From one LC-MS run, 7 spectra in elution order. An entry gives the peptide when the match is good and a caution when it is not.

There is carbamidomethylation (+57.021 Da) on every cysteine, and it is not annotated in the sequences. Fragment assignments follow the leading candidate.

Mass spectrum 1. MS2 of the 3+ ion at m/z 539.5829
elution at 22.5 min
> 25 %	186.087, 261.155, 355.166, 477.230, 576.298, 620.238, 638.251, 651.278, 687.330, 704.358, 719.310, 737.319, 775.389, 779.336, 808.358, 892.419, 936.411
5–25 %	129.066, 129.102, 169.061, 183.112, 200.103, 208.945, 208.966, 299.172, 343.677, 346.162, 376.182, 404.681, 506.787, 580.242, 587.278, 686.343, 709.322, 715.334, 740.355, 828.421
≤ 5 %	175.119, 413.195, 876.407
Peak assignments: none
Putative peptide: not identified
Neutral mass: 1615.727 Da

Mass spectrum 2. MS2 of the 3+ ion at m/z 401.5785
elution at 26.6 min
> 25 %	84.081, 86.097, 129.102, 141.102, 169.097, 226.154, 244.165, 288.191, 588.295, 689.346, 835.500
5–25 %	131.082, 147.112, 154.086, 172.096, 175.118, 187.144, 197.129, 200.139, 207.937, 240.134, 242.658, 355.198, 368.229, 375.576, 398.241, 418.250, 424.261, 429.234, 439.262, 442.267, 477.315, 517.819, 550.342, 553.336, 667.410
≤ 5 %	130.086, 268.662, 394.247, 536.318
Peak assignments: none
Putative peptide: no peptide assigned
Neutral mass: 1201.714 Da

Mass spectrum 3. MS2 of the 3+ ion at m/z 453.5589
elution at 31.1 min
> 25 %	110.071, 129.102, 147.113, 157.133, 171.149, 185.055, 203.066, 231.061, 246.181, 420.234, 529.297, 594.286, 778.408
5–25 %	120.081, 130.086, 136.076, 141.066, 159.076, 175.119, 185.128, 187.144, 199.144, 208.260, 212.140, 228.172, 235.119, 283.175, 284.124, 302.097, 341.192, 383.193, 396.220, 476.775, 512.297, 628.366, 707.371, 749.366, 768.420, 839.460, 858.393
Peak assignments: none
Putative peptide: unidentified
Neutral mass: 1357.655 Da

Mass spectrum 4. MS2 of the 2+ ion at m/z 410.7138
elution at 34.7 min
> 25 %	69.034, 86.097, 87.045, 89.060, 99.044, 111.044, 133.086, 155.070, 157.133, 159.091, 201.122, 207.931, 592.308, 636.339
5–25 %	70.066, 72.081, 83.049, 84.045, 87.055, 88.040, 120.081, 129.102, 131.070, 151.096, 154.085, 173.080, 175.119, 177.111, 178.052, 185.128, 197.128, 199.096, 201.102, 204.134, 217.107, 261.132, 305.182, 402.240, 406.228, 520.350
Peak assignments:
204.134: y2
305.182: y3
406.228: y4
592.308: y5
129.102: y1-H2O
88.040: a1
201.122: a2
86.097: Imm-L/I
159.091: Imm-W
Putative peptide: DLWTTGK, 80% / none of these, 20%
Neutral mass: 819.413 Da

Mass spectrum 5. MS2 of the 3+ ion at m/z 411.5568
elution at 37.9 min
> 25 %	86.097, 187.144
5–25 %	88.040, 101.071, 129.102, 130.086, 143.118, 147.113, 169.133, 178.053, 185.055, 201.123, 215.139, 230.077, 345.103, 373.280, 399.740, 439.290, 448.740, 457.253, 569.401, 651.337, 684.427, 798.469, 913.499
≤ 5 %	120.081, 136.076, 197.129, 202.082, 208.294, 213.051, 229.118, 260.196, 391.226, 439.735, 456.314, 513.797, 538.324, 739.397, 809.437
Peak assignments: none
Putative peptide: none found
Neutral mass: 1231.649 Da

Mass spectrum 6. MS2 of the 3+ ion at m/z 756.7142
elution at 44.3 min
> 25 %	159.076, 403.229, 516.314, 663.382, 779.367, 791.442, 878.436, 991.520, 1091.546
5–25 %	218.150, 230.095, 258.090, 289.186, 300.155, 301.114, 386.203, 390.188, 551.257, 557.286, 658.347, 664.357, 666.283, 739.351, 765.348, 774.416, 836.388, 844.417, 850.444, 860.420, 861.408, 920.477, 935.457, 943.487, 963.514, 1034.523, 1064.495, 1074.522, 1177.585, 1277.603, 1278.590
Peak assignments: none
Putative peptide: no confident match
Neutral mass: 2267.121 Da

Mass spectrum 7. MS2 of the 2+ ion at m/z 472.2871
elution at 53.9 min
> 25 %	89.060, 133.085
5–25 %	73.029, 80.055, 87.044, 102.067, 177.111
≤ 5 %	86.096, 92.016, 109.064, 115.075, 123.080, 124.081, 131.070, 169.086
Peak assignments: none
Putative peptide: unassigned
Neutral mass: 942.560 Da

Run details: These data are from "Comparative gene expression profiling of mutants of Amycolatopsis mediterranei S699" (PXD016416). This sample is of Amycolatopsis mediterranei S699 origin. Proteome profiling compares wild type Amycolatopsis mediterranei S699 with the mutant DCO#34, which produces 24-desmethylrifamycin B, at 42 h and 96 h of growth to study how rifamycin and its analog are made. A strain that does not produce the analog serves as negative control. Sample conditions: material: cells. The enzyme used for digestion was trypsin. The peptides were measured on Q Exactive.